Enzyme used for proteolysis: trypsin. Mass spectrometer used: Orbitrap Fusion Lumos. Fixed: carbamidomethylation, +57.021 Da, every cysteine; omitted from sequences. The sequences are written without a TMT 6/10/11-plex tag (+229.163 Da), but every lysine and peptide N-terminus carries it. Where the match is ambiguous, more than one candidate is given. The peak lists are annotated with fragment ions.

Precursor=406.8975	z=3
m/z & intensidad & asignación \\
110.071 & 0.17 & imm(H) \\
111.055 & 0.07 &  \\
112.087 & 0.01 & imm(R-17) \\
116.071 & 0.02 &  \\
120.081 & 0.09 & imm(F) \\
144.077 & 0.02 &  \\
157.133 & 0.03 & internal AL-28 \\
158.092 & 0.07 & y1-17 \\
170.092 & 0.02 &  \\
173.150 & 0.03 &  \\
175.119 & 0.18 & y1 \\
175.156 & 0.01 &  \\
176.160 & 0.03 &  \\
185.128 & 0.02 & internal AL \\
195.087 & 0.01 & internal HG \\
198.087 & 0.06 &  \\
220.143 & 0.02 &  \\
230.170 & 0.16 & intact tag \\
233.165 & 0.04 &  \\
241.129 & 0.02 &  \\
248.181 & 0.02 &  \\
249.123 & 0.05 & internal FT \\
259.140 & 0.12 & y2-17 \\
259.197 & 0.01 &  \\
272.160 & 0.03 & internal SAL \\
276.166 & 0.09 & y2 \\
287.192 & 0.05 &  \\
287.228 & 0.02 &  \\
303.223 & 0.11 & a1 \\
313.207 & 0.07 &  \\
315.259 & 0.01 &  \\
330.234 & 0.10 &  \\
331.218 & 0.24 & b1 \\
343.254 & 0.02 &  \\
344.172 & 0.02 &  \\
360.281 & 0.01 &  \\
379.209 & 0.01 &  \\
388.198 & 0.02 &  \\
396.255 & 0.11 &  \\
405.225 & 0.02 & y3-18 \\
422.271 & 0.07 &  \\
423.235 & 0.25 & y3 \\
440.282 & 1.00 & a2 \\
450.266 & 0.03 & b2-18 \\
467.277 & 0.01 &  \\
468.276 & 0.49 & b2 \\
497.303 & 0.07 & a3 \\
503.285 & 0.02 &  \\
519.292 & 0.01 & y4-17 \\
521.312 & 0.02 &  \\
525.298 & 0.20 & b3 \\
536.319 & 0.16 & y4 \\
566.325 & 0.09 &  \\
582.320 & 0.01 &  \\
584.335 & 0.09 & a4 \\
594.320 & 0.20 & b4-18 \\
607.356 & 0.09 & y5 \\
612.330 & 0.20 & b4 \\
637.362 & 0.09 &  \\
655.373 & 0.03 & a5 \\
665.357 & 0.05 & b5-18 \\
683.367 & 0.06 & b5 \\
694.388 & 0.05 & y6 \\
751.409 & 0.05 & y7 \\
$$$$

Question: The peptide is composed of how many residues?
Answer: It has 9 residues.

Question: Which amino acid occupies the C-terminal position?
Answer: Arginine, R.

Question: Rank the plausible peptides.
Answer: THGSALFTR
Estimated confidence: 99%

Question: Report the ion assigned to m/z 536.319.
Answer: m/z 536.319 is assigned as y4, that is, the last 4 residues (LFTR), charge 1+.